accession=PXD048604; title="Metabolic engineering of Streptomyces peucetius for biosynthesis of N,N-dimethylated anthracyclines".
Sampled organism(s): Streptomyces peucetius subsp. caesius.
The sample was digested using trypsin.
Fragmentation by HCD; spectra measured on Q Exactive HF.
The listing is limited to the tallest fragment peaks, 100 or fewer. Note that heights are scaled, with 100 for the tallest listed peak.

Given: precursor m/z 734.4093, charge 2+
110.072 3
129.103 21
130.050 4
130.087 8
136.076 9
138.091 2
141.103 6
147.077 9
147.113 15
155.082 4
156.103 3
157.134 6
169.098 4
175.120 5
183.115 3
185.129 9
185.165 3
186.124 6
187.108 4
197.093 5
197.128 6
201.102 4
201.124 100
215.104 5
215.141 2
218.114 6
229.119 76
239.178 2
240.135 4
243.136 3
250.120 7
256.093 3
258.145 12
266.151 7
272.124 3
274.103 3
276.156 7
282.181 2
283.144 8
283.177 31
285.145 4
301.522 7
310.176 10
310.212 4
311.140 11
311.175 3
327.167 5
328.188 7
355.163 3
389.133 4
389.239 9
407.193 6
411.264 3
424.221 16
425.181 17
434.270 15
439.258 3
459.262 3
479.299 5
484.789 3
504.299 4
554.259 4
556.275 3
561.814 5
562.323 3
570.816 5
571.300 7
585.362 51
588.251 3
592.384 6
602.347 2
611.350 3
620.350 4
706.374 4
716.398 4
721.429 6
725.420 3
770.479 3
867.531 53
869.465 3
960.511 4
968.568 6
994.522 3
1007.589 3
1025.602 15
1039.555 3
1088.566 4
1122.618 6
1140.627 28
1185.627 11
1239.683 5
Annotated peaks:
201.124 → a2+
229.119 → b2+
867.531 → y7+
585.362 → y5+
283.177 → int PK[Carbamidomethyl]
1140.627 → y10+
129.103 → y1-H2O+
1025.602 → y9+
147.113 → y1+
434.270 → y7++
258.145 → y2-H2O+
310.176 → b3-H2O+
389.239 → y3+
130.087 → y1-NH3+
328.188 → b3+
276.156 → y2+
968.568 → y8+
1122.618 → y10-H2O+
592.384 → int PK[Carbamidomethyl]PVL
197.128 → int PV
721.429 → int PK[Carbamidomethyl]PVLE
561.814 → y10-H2O++
1239.683 → y11+
479.299 → int PK[Carbamidomethyl]PV
215.104 → int VD
570.816 → y10++
620.350 → y11++
504.299 → y9-H2O++
187.108 → int VD-CO
310.212 → int PVL
1007.589 → y9-H2O+
770.479 → y6+
272.124 → int VDG
274.103 → int DGT
439.258 → int PVLE
256.093 → int DGT-H2O
611.350 → y11-H2O++
243.136 → int LE
484.789 → y8++
215.141 → int LE-CO
Sequences that fit:
1. DLVDGTPK[Carbamidomethyl]PVLEK [0.90]
Mods: carbamidomethylation on K8; Elemental formula: C65H110N16O22; Precursor mass error: +4.1 ppm; Intensity explained: 68%; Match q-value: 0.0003; Source protein: Large ribosomal subunit protein bL12 (rplL, A0ABY6I9Y2); Position in protein: 92-104; Order taken from the database: D1-L2, P9-V10